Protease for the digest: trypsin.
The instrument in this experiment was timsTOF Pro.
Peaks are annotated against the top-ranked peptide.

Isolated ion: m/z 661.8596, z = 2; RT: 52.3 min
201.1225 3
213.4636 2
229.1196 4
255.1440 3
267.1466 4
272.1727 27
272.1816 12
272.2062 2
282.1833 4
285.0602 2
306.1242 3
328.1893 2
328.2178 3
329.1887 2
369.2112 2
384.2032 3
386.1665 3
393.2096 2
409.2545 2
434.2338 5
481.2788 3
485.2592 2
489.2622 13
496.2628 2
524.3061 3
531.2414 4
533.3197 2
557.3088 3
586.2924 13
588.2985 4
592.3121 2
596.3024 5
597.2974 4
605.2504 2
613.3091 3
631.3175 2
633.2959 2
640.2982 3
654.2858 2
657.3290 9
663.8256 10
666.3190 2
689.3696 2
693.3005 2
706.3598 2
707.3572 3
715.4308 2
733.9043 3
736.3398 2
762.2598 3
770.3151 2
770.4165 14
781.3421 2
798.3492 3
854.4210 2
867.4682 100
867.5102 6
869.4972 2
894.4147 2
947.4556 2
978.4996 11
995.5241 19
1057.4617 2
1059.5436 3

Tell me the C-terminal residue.
It is arginine (R).

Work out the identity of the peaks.
- 867.4682: y8
- 272.1727: y2
- 995.5241: y9
- 770.4165: y7
- 489.2622: y9-H2O 2+
- 586.2924: y5
- 978.4996: y9-NH3
- 657.3290: y6
- 596.3024: int(PLAQAD)
- 434.2338: y8 2+
- 282.1833: int(PLA)
- 229.1196: b2
- 255.1440: y2-NH3
- 640.2982: y6-NH3
- 481.2788: int(PLAQA)
- 386.1665: int(AQAD)
- 201.1225: a2
- 328.1893: b3

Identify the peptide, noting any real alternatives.
DLVQPLAQADPR
How sure: 0.99

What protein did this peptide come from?
Apolipoprotein M (A0A8D0AQM8, Sander lucioperca), residues 25 to 36.

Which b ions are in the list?
b2 and b3.

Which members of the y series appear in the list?
y2, y5, y6, y7, y8 and y9.

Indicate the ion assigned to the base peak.
m/z 867.4682 is labelled y8, which refers to the last 8 residues (PLAQADPR), charge 1+.